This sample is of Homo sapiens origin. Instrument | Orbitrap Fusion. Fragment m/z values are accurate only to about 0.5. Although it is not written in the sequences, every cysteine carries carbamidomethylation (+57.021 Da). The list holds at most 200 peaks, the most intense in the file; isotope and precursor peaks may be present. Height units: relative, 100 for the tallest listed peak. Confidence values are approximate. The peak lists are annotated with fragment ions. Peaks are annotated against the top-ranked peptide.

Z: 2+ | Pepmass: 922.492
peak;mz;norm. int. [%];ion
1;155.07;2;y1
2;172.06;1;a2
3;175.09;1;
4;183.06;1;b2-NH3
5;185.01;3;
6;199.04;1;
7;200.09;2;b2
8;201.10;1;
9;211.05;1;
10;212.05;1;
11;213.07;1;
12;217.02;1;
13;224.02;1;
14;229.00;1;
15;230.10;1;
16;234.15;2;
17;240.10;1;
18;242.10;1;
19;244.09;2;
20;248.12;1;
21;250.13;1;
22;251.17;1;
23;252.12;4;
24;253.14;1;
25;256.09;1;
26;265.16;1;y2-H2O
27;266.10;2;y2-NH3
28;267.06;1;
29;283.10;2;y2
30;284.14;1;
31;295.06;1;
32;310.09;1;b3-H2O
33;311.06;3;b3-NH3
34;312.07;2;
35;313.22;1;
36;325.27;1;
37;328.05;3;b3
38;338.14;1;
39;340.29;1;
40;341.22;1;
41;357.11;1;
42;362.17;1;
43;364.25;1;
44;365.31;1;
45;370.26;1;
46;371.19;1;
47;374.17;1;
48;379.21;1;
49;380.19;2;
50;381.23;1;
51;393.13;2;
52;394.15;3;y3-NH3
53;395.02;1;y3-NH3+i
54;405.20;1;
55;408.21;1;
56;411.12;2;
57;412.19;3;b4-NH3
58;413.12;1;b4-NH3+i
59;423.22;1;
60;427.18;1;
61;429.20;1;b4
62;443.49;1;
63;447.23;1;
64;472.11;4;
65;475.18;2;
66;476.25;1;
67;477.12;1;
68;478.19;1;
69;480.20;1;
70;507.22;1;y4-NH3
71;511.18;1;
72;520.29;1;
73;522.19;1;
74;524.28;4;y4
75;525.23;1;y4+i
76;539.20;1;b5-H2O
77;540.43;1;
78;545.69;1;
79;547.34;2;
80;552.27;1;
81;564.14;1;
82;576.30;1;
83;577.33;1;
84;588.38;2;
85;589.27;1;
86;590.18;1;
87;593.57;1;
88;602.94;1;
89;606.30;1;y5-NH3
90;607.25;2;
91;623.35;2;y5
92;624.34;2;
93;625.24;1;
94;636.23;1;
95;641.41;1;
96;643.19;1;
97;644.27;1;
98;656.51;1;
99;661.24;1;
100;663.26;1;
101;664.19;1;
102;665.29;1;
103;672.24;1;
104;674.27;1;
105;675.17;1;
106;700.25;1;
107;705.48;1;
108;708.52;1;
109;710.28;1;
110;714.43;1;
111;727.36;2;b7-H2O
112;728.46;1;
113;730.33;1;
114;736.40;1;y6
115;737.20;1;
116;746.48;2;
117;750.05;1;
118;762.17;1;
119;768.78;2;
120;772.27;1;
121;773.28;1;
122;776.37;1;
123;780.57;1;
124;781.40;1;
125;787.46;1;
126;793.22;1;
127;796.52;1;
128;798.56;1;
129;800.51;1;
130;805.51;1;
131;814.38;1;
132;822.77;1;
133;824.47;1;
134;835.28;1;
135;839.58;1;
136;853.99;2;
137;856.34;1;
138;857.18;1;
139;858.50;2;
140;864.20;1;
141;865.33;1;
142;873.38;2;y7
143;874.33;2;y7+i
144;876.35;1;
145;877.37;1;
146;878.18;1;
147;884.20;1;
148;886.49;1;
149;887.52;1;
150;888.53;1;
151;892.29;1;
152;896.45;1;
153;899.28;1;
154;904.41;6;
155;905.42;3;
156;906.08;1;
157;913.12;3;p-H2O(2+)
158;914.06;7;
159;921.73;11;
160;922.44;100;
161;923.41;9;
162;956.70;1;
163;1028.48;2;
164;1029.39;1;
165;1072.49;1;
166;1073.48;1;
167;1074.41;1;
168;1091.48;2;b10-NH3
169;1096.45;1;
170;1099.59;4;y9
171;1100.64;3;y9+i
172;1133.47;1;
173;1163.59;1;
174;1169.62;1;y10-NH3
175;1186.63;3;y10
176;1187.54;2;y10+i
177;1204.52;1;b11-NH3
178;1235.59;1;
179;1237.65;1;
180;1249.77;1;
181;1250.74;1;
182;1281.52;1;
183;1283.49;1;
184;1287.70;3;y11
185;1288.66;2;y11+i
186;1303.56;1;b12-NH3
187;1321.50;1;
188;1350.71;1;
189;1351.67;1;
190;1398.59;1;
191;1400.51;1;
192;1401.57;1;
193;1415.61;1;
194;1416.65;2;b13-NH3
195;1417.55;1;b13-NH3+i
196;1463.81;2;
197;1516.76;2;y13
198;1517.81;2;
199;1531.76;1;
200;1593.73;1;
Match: QAQTQTSPEHLVLQQK[+8.0142]
Estimated probability: 99%
Mods: a heavy SILAC label on K16; Molecular formula: C72[13C]6H130N22[15N]2O27; Matched intensity: 19%; Bond coverage: 12 of 15; Protein match: Cip1-interacting zinc finger protein (CIZ1, Q9ULV3); Taxon: Homo sapiens; Neutral mass: 1842.969 Da